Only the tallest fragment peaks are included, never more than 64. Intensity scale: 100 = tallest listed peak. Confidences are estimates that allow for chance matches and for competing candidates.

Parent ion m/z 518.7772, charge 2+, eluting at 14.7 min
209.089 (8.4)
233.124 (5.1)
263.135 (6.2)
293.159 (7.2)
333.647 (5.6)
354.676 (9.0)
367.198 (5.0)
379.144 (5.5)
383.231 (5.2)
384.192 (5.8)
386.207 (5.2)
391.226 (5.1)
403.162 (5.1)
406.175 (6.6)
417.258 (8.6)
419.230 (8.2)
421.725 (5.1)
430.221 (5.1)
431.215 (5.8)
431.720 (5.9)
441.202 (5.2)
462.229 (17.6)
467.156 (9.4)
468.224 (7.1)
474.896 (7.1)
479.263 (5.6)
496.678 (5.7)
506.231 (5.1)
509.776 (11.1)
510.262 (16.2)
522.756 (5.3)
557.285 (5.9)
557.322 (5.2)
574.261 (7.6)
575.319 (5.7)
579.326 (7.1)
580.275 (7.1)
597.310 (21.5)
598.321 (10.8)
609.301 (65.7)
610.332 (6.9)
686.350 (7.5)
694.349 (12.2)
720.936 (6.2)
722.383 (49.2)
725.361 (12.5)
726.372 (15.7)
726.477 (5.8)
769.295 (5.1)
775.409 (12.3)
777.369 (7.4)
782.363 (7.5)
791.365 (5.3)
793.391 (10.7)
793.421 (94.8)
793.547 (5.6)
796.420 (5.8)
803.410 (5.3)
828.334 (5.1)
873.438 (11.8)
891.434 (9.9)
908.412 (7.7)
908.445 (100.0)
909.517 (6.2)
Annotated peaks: 462.229 [y4]; 609.301 [y5 +F]; 722.383 [y6 +I]; 793.421 [y7 +A]; 908.445 [y8 +D]; 575.319 [b5]; 775.409 [b7 +EA]; 431.720 [b8^2 +S]; 686.350 [b6-H2O]; 509.776 [p-H2O^2]; 510.262 [p-NH3^2]
Shortlist:
#1 KDAIFEASR | 0.99
Mods: none
Molecular formula: C45H73N13O15
Monoisotopic mass: 1035.5349 Da
Precursor mass error: +4.8 ppm
Share of listed intensity explained: 50%
Neutral mass: 1035.540 Da
Order taken from the database: E6-A7

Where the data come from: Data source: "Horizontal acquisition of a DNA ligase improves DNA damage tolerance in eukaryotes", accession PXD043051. The sample under study is from Adineta vaga. Sample details: material: whole animal soluble protein extract. Protease used: trypsin. Note that the instrument was timsTOF Pro.